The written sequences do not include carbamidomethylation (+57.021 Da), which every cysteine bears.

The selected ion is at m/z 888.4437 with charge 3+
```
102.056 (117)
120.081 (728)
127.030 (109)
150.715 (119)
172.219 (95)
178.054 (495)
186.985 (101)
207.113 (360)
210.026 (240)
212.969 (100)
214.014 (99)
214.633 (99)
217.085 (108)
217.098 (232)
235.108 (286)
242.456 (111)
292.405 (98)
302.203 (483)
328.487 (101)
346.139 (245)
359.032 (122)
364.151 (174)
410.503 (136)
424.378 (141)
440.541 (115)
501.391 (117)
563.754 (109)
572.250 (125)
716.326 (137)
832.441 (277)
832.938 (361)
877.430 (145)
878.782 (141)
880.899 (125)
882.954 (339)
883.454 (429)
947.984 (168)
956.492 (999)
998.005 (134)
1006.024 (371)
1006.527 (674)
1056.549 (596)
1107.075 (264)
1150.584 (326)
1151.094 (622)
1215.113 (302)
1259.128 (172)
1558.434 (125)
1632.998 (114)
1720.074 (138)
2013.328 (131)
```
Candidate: FSESTTVFTGQCFIDRNGKEVLK
ID confidence: fairly high
Matched intensity: 63%
Bond coverage: 8 of 22
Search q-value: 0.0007
Protein's organism: Gallus gallus
Neutral mass: 2662.309 Da
Residues the ladder does not order: F1-S2, G10-K23
Annotated peaks: 102.056 Imm-E, 120.081 Imm-F, 207.113 a2+, 217.098 b2-H2O+, 235.108 b2+, 346.139 b3-H2O+, 364.151 b3+, 832.441 y14++, 832.938 y14++ 13C, 882.954 y15++, 883.454 y15++ 13C, 947.984 y16-NH3++, 956.492 y16++, 1006.024 y17++, 1006.527 y17++ 13C, 1056.549 y18++, 1107.075 y19++, 1150.584 y20++, 1151.094 y20++ 13C, 1215.113 y21++

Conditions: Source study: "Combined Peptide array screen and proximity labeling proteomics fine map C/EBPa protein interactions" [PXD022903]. The sample originates from Homo sapiens. Conditions of this sample: strain: NB4; material: cells; extract: neutravidin pulldown of biotinylated proteins; method: BioID, label-free DDA, Q Exactive HF-X. Digestion protease: trypsin. Precursors were fragmented using HCD.